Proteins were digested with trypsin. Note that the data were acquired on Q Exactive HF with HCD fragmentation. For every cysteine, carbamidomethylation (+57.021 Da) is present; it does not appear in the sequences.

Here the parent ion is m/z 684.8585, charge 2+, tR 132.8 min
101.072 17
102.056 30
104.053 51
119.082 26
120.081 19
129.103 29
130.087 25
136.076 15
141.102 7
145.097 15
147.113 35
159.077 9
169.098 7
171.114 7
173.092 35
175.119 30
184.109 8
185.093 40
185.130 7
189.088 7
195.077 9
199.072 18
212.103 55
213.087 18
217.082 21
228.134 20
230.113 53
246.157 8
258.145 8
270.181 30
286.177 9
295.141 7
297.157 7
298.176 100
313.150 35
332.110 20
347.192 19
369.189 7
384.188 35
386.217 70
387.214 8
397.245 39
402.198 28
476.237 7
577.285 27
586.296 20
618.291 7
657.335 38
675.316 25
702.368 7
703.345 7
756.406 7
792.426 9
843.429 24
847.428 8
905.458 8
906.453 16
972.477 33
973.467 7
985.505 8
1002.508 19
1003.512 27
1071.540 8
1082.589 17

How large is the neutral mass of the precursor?
It comes to 1367.702 Da, via (m/z − 1.00728) × 2.

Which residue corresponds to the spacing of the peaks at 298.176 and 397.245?
The step is 99.069; valine (V) has residue mass 99.068 and matches it.

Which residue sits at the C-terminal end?
R (arginine).

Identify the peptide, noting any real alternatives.
(+42.01)-AALVESVAAEPGGR
Estimated confidence: 0.99

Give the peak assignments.
175.119: y1
386.217: y4
586.296: y6
657.335: y7
756.406: y8
843.429: y9
972.477: y10
1071.540: y11
185.093: b2
298.176: b3
397.245: b4
369.189: y4-NH3
270.181: a3
212.103: internal PGG
258.145: internal SVA
102.056: imm. E
Likely interfering peptide: TQTAIASEDMPNTLTEAEK, charge 3, m/z 683.99; its peaks: y1 147.113, b2 230.113, y3 347.192, b4 402.198, y4 476.237, y5 577.285, y8 905.458, y9 1002.508